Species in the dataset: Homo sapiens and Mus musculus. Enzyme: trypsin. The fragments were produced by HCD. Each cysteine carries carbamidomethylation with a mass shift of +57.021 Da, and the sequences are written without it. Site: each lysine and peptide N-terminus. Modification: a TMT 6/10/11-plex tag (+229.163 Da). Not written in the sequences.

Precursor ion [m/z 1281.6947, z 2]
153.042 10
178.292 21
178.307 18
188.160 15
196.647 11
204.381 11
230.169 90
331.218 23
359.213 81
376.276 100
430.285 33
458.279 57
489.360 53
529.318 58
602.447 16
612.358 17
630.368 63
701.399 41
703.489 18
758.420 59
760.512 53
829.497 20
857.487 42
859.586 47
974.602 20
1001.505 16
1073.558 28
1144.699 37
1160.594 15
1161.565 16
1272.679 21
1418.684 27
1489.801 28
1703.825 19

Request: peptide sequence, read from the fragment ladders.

Taking the precursor at m/z 1281.6947 with its charge of 2+, we get a neutral mass of 2561.375 Da.

y ladder, read from the C-terminal end, beginning with water plus a proton (19.018):
y1 376.276: +357.258 = K(+229.16)
y2 489.360: +113.084 = L/I
y3 602.447: +113.087 = L/I
y4 703.489: +101.042 = T
y5 760.512: +57.023 = G
y6 859.586: +99.074 = V
y7 974.602: +115.016 = D
y9 1144.699: +170.097 = a gap consistent with A + V, or G + L/I
y? 1489.801: +345.102 = a gap of unknown composition
From the end of the y ladder to the whole peptide (MH+): 1072.58 = a gap of unknown composition

b ions read from the N-terminal end; the starting point is a proton (1.007):
b1 359.213: +358.206 = E with the terminal +229.16
b2 458.279: +99.066 = V
b3 529.318: +71.039 = A
b4 630.368: +101.050 = T
b5 701.399: +71.031 = A
b6 758.420: +57.021 = G
b7 857.487: +99.067 = V
b9 1073.558: +216.071 = a gap consistent with D + T, or E + S
b10 1160.594: +87.036 = S
b12 1418.684: +258.090 = maybe E + E
b? 1703.825: +285.141 = a gap consistent with E + R, or V + W

Result: EVATAGV[gap 216.071]S[gap 258.090][gap 170.097]DVGTLLK, incomplete where a mass is shown. I and L are not distinguished.

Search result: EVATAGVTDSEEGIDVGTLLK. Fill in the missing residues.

216.071: TD, 216.075 by calculation
258.090: EE, 258.085 by calculation
170.097: GI, 170.106 by calculation
Total: 2561.384 Da calculated, 2561.375 Da from the precursor.

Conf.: very strong, 99%
Marked peaks: 230.169 (cleaved tag), 331.218 (a1), 359.213 (b1), 376.276 (y1), 430.285 (a2), 458.279 (b2), 489.360 (y2), 529.318 (b3), 602.447 (y3), 612.358 (b4-H2O), 630.368 (b4), 701.399 (b5), 703.489 (y4), 758.420 (b6), 760.512 (y5), 829.497 (a7), 857.487 (b7), 859.586 (y6), 974.602 (y7), 1073.558 (b9), 1144.699 (y9), 1160.594 (b10), 1272.679 (precursor-H2O 2+), 1418.684 (b12), 1489.801 (y12), 1703.825 (b15)